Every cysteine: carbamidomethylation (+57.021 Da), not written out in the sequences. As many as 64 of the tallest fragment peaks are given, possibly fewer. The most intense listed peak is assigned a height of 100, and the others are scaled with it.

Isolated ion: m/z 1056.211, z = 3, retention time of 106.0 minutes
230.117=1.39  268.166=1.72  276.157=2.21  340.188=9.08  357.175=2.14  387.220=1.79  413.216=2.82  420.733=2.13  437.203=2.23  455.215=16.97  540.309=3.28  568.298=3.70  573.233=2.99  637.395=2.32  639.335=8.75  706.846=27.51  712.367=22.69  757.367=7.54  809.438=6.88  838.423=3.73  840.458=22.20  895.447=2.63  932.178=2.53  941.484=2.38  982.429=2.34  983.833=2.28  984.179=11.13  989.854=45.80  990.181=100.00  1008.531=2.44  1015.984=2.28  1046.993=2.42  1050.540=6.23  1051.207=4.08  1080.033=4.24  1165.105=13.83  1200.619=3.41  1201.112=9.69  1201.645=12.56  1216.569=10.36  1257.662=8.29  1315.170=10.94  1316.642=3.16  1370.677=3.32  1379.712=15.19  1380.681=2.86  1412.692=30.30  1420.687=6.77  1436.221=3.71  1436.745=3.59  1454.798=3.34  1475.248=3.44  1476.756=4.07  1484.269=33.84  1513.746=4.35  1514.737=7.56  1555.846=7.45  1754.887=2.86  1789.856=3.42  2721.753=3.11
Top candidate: AQPLEDLAGLKELFQTPVCTDKPTTHEK
How sure: strong, 90%
Other possibilities: -
Modified residues: only the fixed ones
Chemical formula: C139H224N36O46S
Calculated mass: 3165.6016 Da
Bond coverage: 13 of 27
Species: Homo sapiens
Order taken from the database: A1-Q2, P3-L7, E12-Q15, P17-V18, C19-D21, P23-T25, E27-K28
Interpreted peaks: 1484.269 y26++, 1412.692 y12, 706.846 y12++, 712.367 y6, 840.458 y7, 455.215 int. PLED, 1165.105 y20++, 1216.569 y10, 340.188 int. PLE, 639.335 int. PLEDLA, 1514.737 y13 13C, 757.367 y13++, 1050.540 p-NH3+++, 1513.746 y13, 1080.033 y18++, 838.423 b8, 568.298 int. PLEDL, 1475.248 y26-H2O++, 1200.619 y21++, 1370.677 y24-NH3++, 573.233 int. PVCTD, 413.216 y3, 895.447 b9, 1008.531 b10, 1015.984 y17++, 276.157 y2, 357.175 int. DLAG, 420.733 y7++

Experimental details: The analysed material came from Homo sapiens. The sample was digested using trypsin. Fragmented using HCD.